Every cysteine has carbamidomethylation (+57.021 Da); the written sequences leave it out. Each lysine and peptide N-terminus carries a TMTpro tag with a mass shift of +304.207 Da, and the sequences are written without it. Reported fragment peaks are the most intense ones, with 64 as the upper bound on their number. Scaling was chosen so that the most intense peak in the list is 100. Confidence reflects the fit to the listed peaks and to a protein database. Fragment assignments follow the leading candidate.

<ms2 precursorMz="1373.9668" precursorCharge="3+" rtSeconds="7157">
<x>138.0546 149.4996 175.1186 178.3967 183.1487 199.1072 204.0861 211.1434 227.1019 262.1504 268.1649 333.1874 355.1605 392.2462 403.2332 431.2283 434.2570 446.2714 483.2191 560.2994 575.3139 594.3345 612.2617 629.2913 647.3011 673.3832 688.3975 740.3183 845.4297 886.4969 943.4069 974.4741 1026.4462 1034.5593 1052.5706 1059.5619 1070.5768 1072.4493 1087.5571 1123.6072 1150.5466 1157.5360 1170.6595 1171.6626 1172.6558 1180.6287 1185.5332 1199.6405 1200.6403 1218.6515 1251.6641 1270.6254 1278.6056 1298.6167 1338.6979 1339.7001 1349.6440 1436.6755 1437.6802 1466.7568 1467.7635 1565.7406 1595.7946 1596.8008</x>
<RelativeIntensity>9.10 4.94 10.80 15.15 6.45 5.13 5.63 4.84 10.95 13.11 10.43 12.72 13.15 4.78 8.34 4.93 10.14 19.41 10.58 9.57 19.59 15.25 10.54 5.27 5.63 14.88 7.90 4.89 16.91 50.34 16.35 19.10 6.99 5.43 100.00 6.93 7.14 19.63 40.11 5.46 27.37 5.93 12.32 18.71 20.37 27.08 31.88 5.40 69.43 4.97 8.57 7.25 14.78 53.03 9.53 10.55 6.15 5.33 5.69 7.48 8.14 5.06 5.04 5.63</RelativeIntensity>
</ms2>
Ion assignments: 175.1186: y1, 262.1504: y2, 333.1874: y3, 446.2714: y4, 575.3139: y5, 688.3975: y6, 886.4969: y8, 1150.5466: y10, 1278.6056: y12, 1349.6440: y13, 1436.6755: y14, 434.2570: b1, 943.4069: b6, 1072.4493: b7, 1185.5332: b8, 1298.6167: b9, 1052.5706: y10-H3PO4, 1123.6072: y11-H3PO4, 1180.6287: y12-H3PO4, 1251.6641: y13-H3PO4, 1338.6979: y14-H3PO4, 1466.7568: y16-H3PO4, 1595.7946: y17-H3PO4, 560.2994: b3-H3PO4, 673.3832: b4-H3PO4, 845.4297: b6-H3PO4, 974.4741: b7-H3PO4, 1087.5571: b8-H3PO4, 1200.6403: b9-H3PO4, 1157.5360: a8, 1270.6254: a9, 183.1487: int(LP-CO), 199.1072: int(PT), 211.1434: int(LP), 227.1019: int(EP), 268.1649: int(PLG), 355.1605: int(PEQ), 431.2283: int(PLGY), 483.2191: int(PEQQ), 612.2617: int(PEQQE), 647.3011: int(PLGYSE), 1339.7001: y14-H3PO4 isotope, 1437.6802: y14 isotope, 1467.7635: y16-H3PO4 isotope, 1596.8008: y17-H3PO4 isotope
Putative IDs:
1. EGS[+79.9663]LGDELLPLGYSEPEQQEGASAGAPS[+79.9663]PTLELASR - 99%
Calculated mass: 4118.8935 Da
Precursor mass error: -3.6 ppm
Intensity explained: 82%
Backbone bonds with an ion: 16 of 35
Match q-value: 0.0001
Source protein: BTB/POZ domain-containing protein KCTD12 (KCTD12, Q96CX2)
Position in protein: 149-184
Precursor neutral mass: 4118.879 Da

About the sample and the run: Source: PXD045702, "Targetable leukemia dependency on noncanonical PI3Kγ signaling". Taxon: Homo sapiens. Digested with trypsin. The instrument was Orbitrap Fusion Lumos, and the fragmentation method was HCD.